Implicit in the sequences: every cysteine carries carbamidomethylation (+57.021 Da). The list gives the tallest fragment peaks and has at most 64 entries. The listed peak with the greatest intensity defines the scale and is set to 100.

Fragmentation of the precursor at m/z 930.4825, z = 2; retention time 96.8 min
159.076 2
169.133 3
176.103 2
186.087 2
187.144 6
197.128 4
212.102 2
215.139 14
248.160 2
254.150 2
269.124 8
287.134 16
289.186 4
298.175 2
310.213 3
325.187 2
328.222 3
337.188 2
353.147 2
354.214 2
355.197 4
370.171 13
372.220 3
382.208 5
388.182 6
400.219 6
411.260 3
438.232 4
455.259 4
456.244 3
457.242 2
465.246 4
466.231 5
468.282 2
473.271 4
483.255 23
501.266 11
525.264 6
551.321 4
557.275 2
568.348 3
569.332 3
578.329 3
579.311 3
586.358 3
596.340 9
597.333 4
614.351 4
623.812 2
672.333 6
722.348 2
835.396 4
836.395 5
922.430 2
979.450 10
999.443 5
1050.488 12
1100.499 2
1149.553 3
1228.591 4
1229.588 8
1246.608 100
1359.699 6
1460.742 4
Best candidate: ITGQTIPVAGSYFNYTK 0.99
Modifications: none
Elemental formula: C86H130N20O26
Monoisotopic mass: 1858.9465 Da
Precursor mass error: +2.1 ppm
Explained intensity: 75%
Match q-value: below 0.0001
Source protein: Aldehyde dehydrogenase (BATR1942_08325, A0ABM5LXD2)
Protein positions: 138-154
Taxon: Bacillus atrophaeus
Fragment assignments:
159.076 2 int(TG)
169.133 3 ?
176.103 2 ?
186.087 2 int(GQ)
187.144 6 a2
197.128 4 b2-18
212.102 2 ?
215.139 14 b2
248.160 2 y2
254.150 2 b3-18
269.124 8 int(TGQ-18)
287.134 16 int(TGQ)
289.186 4 ?
298.175 2 ?
310.213 3 int(IPV)
325.187 2 int(PVAG)
328.222 3 ?
337.188 2 ?
353.147 2 ?
354.214 2 ?
355.197 4 ?
370.171 13 ?
372.220 3 ?
382.208 5 b4-18
388.182 6 int(TGQT)
400.219 6 b4
411.260 3 int(TIPV)
438.232 4 ?
455.259 4 ?
456.244 3 ?
457.242 2 ?
465.246 4 ?
466.231 5 ?
468.282 2 ?
473.271 4 a5
483.255 23 b5-18
501.266 11 b5
525.264 6 y4
551.321 4 ?
557.275 2 ?
568.348 3 ?
569.332 3 ?
578.329 3 ?
579.311 3 ?
586.358 3 a6
596.340 9 b6-18
597.333 4 ?
614.351 4 b6
623.812 2 y11^2
672.333 6 y5
722.348 2 ?
835.396 4 y6
836.395 5 ?
922.430 2 y7
979.450 10 y8
999.443 5 ?
1050.488 12 y9
1100.499 2 ?
1149.553 3 y10
1228.591 4 y11-18
1229.588 8 y11-17
1246.608 100 y11
1359.699 6 y12
1460.742 4 y13

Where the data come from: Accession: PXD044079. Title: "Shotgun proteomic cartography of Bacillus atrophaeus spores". The sample was taken from Bacillus atrophaeus ATCC 9372. Sample conditions: strain: ATCC 9372; material: spores; extract: SDS-PAGE single band, trypsin digest. Enzymatic digestion was performed using trypsin. Spectrometer: Q Exactive HF.